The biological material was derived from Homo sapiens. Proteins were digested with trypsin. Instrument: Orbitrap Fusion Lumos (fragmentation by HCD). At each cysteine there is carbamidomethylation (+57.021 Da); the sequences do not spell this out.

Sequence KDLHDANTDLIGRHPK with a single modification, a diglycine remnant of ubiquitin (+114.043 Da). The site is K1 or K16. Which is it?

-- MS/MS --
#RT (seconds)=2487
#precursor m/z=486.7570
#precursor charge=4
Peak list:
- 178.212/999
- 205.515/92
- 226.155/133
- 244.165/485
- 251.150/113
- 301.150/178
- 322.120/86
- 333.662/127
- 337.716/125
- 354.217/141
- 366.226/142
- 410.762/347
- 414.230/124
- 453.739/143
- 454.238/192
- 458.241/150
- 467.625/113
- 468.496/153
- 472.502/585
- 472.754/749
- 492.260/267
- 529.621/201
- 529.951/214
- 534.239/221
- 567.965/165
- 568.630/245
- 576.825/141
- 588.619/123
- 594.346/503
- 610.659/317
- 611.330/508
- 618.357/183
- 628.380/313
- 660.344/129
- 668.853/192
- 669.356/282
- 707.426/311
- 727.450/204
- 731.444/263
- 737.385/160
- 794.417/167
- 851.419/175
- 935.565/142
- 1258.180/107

Localization to K1 is in line with y2 at 244.165, y5 at 594.346 and y11^2+ at 611.330; localization to K16 is not. Site assignment: K1 (K[GG]DLHDANTDLIGRHPK).

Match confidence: very high, 99%
Ions assigned:
y2-18	226.155
y2	244.165
y6^2+	354.217
y7^2+	410.762
b3-17	454.238
y14^3+	529.621
y14^3+ isotope	529.951
y15^3+	567.965
y5	594.346
y11^2+	611.330
y12-17^2+	660.344
y12^2+	668.853
y12^2+ isotope	669.356
y6	707.426
y13^2+	737.385